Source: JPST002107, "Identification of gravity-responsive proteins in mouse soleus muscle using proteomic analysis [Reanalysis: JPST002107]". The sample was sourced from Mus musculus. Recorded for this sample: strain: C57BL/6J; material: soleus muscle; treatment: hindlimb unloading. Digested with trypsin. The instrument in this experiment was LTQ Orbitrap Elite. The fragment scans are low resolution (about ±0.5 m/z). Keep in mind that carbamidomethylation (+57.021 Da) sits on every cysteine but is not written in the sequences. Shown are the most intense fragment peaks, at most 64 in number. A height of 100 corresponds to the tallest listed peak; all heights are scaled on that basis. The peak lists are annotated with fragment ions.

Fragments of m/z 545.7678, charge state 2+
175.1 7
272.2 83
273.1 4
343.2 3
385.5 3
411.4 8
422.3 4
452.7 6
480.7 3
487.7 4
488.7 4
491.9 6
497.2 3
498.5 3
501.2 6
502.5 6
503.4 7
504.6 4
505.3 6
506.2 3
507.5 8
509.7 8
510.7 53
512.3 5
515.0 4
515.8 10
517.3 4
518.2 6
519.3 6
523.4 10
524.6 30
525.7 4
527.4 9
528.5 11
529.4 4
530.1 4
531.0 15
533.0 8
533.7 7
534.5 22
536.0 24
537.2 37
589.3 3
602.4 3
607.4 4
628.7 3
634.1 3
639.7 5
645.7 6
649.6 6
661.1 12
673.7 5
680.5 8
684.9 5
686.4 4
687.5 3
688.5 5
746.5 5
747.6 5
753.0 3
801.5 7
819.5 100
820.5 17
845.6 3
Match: none found
Precursor neutral mass: 1089.521 Da